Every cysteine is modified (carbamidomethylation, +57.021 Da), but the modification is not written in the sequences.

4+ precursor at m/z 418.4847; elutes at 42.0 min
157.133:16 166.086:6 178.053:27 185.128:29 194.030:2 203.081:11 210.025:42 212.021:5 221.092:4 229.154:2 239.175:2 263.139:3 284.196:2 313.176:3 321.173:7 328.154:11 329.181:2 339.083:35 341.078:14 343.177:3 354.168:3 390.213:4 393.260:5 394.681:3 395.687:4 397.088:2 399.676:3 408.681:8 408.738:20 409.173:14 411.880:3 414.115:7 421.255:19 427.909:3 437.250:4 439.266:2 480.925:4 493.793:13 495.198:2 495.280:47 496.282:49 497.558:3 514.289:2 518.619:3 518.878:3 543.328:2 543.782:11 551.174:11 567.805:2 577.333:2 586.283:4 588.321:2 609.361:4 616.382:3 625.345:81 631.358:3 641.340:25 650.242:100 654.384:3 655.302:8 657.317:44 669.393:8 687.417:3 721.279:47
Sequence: no reliable match

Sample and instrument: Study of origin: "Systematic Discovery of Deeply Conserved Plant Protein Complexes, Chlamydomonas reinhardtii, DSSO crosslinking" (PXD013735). The sample was obtained from Chlamydomonas reinhardtii. Recorded for this sample: run type: fraction series; strain: UTEX 90; material: whole-cell native extract; treatment: DSSO crosslinking (0.5 mM, 1 hour); extract: size exclusion chromatography fraction of native extract; fraction: SEC fraction 16. The proteins were cleaved with chymotrypsin. Instrument and fragmentation method: Orbitrap Fusion Lumos, CID.